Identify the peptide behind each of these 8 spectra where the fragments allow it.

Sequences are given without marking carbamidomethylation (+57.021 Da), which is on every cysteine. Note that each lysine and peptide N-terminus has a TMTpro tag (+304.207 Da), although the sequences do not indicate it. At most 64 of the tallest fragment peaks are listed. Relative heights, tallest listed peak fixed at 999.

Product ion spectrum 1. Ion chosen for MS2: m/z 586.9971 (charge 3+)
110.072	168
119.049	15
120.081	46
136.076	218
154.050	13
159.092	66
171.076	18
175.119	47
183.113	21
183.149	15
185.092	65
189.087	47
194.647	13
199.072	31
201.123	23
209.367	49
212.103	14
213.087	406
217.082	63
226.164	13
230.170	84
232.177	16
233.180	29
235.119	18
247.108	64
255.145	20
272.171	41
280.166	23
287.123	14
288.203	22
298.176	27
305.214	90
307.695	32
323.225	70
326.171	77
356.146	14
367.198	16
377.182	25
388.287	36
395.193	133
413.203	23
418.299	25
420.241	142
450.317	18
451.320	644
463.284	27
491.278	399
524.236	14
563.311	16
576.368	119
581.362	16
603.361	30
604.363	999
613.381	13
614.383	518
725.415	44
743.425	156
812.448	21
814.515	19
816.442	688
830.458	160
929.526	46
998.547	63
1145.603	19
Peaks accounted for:
  451.320 y1 +K
  226.164 y1++
  614.383 y2 +Y
  307.695 y2++
  816.442 y4 +DS
  420.241 b1 +D
  1145.603 b8
  136.076 imm. Y
  305.214 cleaved tag
Suggested sequence: DVLPVDDSYK, probability 80%
Precursor neutral mass: 1757.969 Da

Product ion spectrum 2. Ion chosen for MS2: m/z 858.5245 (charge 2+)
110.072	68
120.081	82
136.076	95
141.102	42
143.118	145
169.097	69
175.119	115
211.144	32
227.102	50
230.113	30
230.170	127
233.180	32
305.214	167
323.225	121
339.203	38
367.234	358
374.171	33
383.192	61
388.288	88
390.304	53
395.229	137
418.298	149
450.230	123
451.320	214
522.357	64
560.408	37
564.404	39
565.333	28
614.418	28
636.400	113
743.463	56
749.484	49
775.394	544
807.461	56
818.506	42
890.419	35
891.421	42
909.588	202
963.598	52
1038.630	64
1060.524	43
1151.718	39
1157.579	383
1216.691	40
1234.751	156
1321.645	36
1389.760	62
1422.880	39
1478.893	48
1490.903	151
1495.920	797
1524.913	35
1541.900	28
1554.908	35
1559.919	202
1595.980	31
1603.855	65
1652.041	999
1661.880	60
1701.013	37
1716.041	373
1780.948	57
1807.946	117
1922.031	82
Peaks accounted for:
  175.119 y1 +R
  909.588 y8
  1038.630 y9 +E
  1151.718 y10 +I
  418.298 b1 +L
  565.333 b2 +M[+15.9949]
  807.461 b4 +IE
  1216.691 b8
  1234.751 y11-CH4SO
  614.418 b3-CH4SO
  743.463 b4-CH4SO
  1524.913 b11-NH3
  390.304 a1
  1716.041 p
  305.214 cleaved tag
Suggested sequence: LM[+15.9949]IEPLQAVLIR, probability 90%
Cleavages seen: 6 of 11; Protein: Cullin-2 (CUL2, A0A9F5MX07); Location: 150-161; Protein's organism: Python bivittatus; Precursor neutral mass: 1715.034 Da

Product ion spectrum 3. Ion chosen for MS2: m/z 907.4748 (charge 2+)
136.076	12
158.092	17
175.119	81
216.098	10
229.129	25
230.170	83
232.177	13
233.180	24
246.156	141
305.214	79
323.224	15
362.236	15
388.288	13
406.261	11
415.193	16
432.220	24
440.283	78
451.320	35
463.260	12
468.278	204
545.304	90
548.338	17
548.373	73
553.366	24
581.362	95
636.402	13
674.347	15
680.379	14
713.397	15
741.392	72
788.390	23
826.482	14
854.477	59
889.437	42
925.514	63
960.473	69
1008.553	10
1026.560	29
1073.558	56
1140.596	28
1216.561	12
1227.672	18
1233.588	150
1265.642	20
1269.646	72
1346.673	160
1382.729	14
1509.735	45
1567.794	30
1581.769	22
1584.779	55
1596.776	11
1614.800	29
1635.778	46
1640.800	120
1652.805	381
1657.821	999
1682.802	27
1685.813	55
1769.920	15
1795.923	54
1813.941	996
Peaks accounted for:
  175.119 y1 +R
  246.156 y2 +A
  432.220 y4 +GE
  545.304 y5 +L
  674.347 y6 +E
  788.390 y7 +N
  889.437 y8 +T
  960.473 y9 +A
  1073.558 y10 +L
  1233.588 y11 +C
  1346.673 y12 +I
  468.278 b1 +Y
  581.362 b2 +I
  741.392 b3 +C
  854.477 b4 +L
  925.514 b5 +A
  1026.560 b6 +T
  1140.596 b7 +N
  1269.646 b8 +E
  1382.729 b9 +L
  158.092 y1-NH3
  229.129 y2-NH3
  415.193 y4-NH3
  1216.561 y11-NH3
  1008.553 b6-H2O
  440.283 a1
  553.366 a2
  713.397 a3
  826.482 a4
  1813.941 p
  136.076 imm. Y
  305.214 cleaved tag
Suggested sequence: YICLATNELGEAR, probability 99%
Cleavages seen: 11 of 12; Protein: LOW QUALITY PROTEIN: coiled-coil domain-containing protein 141 (CCDC141, A0A9F2N2T5); Location: 1589-1601; Protein's organism: Python bivittatus; Precursor neutral mass: 1812.935 Da

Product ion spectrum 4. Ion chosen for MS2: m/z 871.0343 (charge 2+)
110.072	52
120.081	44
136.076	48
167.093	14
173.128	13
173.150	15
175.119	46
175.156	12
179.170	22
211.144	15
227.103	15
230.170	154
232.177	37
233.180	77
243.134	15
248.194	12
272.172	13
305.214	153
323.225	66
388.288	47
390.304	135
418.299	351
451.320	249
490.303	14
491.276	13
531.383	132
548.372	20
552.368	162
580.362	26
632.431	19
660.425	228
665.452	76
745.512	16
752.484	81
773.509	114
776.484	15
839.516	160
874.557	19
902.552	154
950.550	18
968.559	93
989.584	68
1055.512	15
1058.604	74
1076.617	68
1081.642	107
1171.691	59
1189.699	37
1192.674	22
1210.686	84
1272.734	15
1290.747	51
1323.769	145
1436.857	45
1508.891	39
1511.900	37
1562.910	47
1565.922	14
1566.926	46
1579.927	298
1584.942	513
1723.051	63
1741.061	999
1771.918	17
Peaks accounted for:
  451.320 y1 +K
  552.368 y2 +T
  665.452 y3 +L
  752.484 y4 +S
  839.516 y5 +S
  968.559 y6 +E
  1081.642 y7 +L
  1210.686 y8 +E
  1323.769 y9 +L
  418.299 b1 +I
  531.383 b2 +L
  660.425 b3 +E
  773.509 b4 +L
  902.552 b5 +E
  989.584 b6 +S
  1076.617 b7 +S
  1189.699 b8 +L
  1290.747 b9 +T
  950.550 y6-H2O
  1192.674 y8-H2O
  1058.604 b7-H2O
  1171.691 b8-H2O
  1272.734 b9-H2O
  390.304 a1
  632.431 a3
  745.512 a4
  874.557 a5
  1741.061 p
  243.134 LE internal
  305.214 cleaved tag
Suggested sequence: ILELESSLTK, probability 99%
Cleavages seen: 9 of 9; Protein: Golgin subfamily A member 4 isoform X1 (GOLGA4, A0A9F5IXR8); Location: 628-637; Protein's organism: Python bivittatus; Precursor neutral mass: 1740.054 Da

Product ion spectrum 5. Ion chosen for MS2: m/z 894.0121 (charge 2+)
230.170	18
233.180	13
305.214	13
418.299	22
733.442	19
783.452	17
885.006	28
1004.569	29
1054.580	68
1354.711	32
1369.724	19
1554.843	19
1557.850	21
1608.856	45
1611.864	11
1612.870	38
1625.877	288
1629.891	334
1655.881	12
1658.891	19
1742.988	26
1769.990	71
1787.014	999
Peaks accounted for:
  783.452 y5
  1054.580 y7 +RD
  1369.724 y10 +VTD
  418.299 b1 +I
  733.442 b4 +VTD
  1004.569 b6 +RD
  885.006 p-H2O++
  1787.014 p
  305.214 cleaved tag
Suggested sequence: IVTDRDTGSSK, probability 90%
Cleavages seen: 3 of 10; Protein: Nucleolin (NCL, A0A9F5ITY6); Location: 568-578; Protein's organism: Python bivittatus; Precursor neutral mass: 1786.010 Da

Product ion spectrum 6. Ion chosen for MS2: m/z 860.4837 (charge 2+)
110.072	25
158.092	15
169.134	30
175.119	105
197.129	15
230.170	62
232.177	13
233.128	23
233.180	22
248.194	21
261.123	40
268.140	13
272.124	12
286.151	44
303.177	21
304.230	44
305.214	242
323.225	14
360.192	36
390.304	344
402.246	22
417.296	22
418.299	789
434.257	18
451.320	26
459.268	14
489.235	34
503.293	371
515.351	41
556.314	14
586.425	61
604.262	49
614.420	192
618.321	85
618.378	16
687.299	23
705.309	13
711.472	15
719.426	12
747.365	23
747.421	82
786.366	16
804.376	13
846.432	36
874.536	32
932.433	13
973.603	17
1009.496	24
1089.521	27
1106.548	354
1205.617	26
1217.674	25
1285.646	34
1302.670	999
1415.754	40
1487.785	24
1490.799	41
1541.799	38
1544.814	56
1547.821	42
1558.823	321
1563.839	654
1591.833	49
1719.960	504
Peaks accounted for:
  175.119 y1 +R
  303.177 y2 +Q
  402.246 y3 +V
  503.293 y4 +T
  618.321 y5 +D
  747.365 y6 +E
  846.432 y7 +V
  1009.496 y8 +Y
  1106.548 y9 +P
  1205.617 y10 +V
  1302.670 y11 +P
  418.299 b1 +L
  515.351 b2 +P
  614.420 b3 +V
  711.472 b4 +P
  874.536 b5 +Y
  973.603 b6 +V
  1217.674 b8 +ED
  158.092 y1-NH3
  286.151 y2-NH3
  1089.521 y9-NH3
  1285.646 y11-NH3
  390.304 a1
  586.425 a3
  1719.960 p
  169.134 PV-CO internal
  197.129 PV internal
  233.128 PY-CO internal
  261.123 PY internal
  360.192 VPY internal
  489.235 PYVE internal
  556.314 PVPYV internal
  604.262 PYVED internal
  705.309 PYVEDT internal
  305.214 cleaved tag
Suggested sequence: LPVPYVEDTVQR, probability 99%
Cleavages seen: 11 of 11; Protein: Carnitine O-palmitoyltransferase 1, muscle isoform (CPT1B, A0A9F2REA5); Location: 176-187; Protein's organism: Python bivittatus; Precursor neutral mass: 1718.953 Da

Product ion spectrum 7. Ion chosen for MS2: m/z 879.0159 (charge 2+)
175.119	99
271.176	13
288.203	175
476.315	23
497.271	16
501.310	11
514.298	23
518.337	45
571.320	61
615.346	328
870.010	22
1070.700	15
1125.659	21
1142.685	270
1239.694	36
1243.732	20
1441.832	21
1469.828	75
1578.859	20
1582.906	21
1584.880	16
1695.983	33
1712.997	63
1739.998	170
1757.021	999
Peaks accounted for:
  175.119 y1 +R
  288.203 y2 +L
  514.298 y4 +PE
  615.346 y5 +T
  1239.694 y11
  518.337 b2 +GR
  1142.685 b8
  1243.732 b9 +T
  1469.828 b11 +PE
  1582.906 b12 +L
  271.176 y2-NH3
  497.271 y4-NH3
  501.310 b2-NH3
  1125.659 b8-NH3
  1441.832 a11
  870.010 p-H2O++
  1757.021 p
Suggested sequence: GRPSVILDTPELR, probability 90%
Cleavages seen: 5 of 12; Protein: Nebulette isoform X1 (NEBL, A0A9F2NVJ8); Location: 732-744; Protein's organism: Python bivittatus; Precursor neutral mass: 1756.017 Da

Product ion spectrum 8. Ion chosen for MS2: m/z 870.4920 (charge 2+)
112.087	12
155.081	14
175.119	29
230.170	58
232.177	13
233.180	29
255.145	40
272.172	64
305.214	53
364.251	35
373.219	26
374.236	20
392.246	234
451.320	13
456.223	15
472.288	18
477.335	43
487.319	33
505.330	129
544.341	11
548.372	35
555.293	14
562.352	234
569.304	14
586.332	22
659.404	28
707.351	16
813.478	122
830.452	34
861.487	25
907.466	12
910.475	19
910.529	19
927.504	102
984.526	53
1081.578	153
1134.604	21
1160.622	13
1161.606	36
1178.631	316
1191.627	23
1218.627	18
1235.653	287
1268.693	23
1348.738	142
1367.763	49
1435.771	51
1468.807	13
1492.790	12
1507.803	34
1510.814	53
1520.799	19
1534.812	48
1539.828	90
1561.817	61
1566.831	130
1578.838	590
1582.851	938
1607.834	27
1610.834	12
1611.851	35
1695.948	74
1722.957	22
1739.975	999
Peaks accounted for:
  175.119 y1 +R
  272.172 y2 +P
  373.219 y3 +T
  472.288 y4 +V
  586.332 y5 +N
  830.452 y7 +PF
  927.504 y8 +P
  984.526 y9 +G
  1081.578 y10 +P
  1178.631 y11 +P
  1235.653 y12 +G
  1348.738 y13 +L
  392.246 b1 +S
  505.330 b2 +L
  562.352 b3 +G
  659.404 b4 +P
  813.478 b6 +PG
  910.529 b7 +P
  1268.693 b10 +PFN
  1367.763 b11 +V
  1468.807 b12 +T
  255.145 y2-NH3
  569.304 y5-NH3
  910.475 y8-NH3
  1160.622 y11-H2O
  1161.606 y11-NH3
  1218.627 y12-NH3
  487.319 b2-H2O
  544.341 b3-H2O
  364.251 a1
  477.335 a2
  861.487 p-H2O++
  1739.975 p
  155.081 GP internal
  456.223 PPFN internal
  555.293 PPFNV internal
  112.087 imm. R-NH3
  305.214 cleaved tag
Suggested sequence: SLGPPGPPFNVTPR, probability 99%
Cleavages seen: 12 of 13; Protein: Dysferlin (DYSF, A0A9F2N8G5); Location: 1820-1833; Protein's organism: Python bivittatus; Precursor neutral mass: 1738.969 Da

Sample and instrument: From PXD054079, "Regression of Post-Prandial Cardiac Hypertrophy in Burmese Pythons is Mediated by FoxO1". The sample was prepared from Python bivittatus. Peptides were generated by digestion with trypsin. Acquisition instrument: Q Exactive HF-X. Peaks come from MaxQuant's processed lists, in which most multiply charged fragments are given as 1+.